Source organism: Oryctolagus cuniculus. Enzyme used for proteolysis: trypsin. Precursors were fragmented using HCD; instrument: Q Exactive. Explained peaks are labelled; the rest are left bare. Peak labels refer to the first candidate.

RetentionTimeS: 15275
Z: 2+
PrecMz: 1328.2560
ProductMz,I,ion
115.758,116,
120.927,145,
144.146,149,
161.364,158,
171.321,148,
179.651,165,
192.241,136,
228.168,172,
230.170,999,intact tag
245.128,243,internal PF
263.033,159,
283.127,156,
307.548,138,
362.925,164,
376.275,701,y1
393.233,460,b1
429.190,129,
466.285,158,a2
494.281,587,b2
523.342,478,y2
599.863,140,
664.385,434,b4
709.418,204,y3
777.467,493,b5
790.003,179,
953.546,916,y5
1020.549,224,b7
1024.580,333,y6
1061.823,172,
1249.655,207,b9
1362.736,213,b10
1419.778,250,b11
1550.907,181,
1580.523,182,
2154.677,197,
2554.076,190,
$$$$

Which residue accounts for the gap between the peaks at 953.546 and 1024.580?
That is a gap of 71.034, so it matches alanine (A) (residue mass 71.037).

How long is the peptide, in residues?
It has 19 residues.

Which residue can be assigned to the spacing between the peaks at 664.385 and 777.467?
Difference 113.082, in line with leucine or isoleucine (L/I) (residue mass 113.084).

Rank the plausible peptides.
[TMT6plex]-YTIGLNETQLGIVAPFWFK[TMT6plex]
Reliability: firm, 99%

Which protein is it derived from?
Enoyl-CoA delta isomerase 1, mitochondrial (ECI1, G1U0Y6), residues 113 to 131.